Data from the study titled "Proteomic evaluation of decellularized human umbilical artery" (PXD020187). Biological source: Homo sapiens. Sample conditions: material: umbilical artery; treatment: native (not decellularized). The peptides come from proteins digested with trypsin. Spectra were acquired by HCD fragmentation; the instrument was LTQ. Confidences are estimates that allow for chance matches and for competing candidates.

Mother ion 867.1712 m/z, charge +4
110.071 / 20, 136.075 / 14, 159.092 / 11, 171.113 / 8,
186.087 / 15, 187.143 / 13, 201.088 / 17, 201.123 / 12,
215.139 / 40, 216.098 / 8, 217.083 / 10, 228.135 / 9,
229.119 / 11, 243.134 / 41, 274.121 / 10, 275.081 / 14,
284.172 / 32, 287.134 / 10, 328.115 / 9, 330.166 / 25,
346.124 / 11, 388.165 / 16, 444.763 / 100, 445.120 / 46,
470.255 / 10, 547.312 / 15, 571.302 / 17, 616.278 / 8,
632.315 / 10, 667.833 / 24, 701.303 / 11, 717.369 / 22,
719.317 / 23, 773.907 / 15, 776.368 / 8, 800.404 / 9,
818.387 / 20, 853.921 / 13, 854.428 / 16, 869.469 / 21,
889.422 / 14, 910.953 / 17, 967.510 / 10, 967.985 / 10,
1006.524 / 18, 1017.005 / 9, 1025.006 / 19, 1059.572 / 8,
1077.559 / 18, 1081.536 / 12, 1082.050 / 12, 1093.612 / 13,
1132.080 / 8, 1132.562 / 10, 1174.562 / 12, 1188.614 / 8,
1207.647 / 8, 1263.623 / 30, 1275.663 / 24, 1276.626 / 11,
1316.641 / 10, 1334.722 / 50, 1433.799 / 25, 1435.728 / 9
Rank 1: IESSSSQVAEGQTLDLNC(cam)LVAGQ(deam)AHAQVTWHK (95%)
Mods: carbamidomethylation on C18 and deamidation on Q23
Formula: C147H233N43O52S
Monoisotopic mass: 3464.6630 Da
Matched intensity: 60%
Backbone bonds with an ion: 20 of 31
Protein match: Basement membrane-specific heparan sulfate proteoglycan core protein (HSPG2, P98160)
Peak identities: 110.071 (Imm-H), 159.092 (Imm-W), 171.113 (internal VA), 186.087 (internal GQ), 201.088 (internal AE), 201.123 (internal VT), 215.139 (a2), 216.098 (internal SQ), 217.083 (internal ES), 228.135 (internal QV), 229.119 (internal LD), 243.134 (b2), 274.121 (internal C(cam)L), 275.081 (internal NC(cam)), 284.172 (y2), 287.134 (internal GQT), 330.166 (b3), 388.165 (internal LNC(cam)), 470.255 (y3), 571.302 (y4), 632.315 (y11++), 667.833 (y12++), 701.303 (b7-H2O), 717.369 (y13++), 719.317 (b7), 773.907 (y14++), 818.387 (b8), 853.921 (y15++), 854.428 (y15++ 13C), 869.469 (y7), 889.422 (b9), 910.953 (y16++), 1006.524 (y8), 1025.006 (y18++), 1077.559 (y9), 1081.536 (y19++), 1132.080 (y20++), 1188.614 (y10-H2O), 1263.623 (y11), 1316.641 (y12-H2O)